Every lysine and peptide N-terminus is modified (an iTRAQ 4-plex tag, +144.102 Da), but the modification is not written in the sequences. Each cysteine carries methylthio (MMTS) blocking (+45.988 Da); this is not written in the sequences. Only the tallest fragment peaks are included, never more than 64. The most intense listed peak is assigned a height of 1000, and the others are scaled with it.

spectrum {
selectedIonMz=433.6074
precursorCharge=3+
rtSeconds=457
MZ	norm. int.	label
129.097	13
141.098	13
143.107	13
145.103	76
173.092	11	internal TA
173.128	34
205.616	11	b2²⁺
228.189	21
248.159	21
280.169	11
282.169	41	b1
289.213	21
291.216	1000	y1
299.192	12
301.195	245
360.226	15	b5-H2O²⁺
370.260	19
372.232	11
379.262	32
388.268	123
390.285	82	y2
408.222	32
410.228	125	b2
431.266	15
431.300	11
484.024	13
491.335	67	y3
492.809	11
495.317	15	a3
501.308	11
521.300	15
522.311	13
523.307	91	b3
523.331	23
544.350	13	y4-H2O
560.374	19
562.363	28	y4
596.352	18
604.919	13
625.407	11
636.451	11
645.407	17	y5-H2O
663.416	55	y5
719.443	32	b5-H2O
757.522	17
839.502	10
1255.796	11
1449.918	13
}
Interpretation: HQLITATVK (near certain, 99%)
Explained intensity: 63%
Observed mass: 1297.800 Da
Order taken from the database: none

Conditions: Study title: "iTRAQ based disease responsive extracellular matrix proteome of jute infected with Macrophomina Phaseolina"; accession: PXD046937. Sample from Corchorus olitorius. Recorded for this sample: run type: fraction series; material: seedling extracellular matrix; extract: CaCl2-extracted cell wall proteins; itraq mix: uninfected control (114), Macrophomina phaseolina infected 24 h (115), 48 h (116), 96 h (117); fraction: SCX fraction 4. The sample was digested using trypsin. Spectra were acquired on TripleTOF 6600.